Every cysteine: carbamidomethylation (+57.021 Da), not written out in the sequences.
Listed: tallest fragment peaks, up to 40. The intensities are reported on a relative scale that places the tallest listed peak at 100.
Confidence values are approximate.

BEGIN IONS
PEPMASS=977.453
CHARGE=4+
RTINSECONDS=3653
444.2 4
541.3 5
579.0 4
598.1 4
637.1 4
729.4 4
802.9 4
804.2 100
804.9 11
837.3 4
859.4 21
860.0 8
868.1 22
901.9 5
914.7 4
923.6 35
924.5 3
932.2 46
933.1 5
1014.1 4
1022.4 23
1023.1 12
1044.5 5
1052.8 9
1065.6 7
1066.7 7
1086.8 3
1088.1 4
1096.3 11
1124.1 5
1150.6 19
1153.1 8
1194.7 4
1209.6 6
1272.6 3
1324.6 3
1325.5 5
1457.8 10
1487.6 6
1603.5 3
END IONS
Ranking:
1. YDEEGGGEEDQDYDLSQLQQPDTVEPDAIKPVGIR at M+1 0.80
2. none of these 0.20
Measured neutral mass: 3905.783 Da (M+1 peak)
Interpreted peaks:
444.2 y4
541.3 y5
598.1 y11++
804.2 y15++
837.3 b8
868.1 y16++
932.2 y17++
1022.4 b18++
1052.8 y19++
1065.6 y10
1096.3 y20++
1124.1 y31+++
1150.6 b20++
1153.1 y21++
1194.7 y11
1324.6 b12
1487.6 b13

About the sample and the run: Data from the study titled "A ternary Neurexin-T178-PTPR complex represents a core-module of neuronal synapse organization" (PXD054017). The study's record names Mus musculus and Rattus norvegicus. The sample: material: brain membrane fraction; treatment: control IgG affinity purification; method: Orbitrap Elite, CID top10. enzyme=trypsin. How were the ions fragmented? By CID. MS2 resolution: low (0.5 m/z tolerance).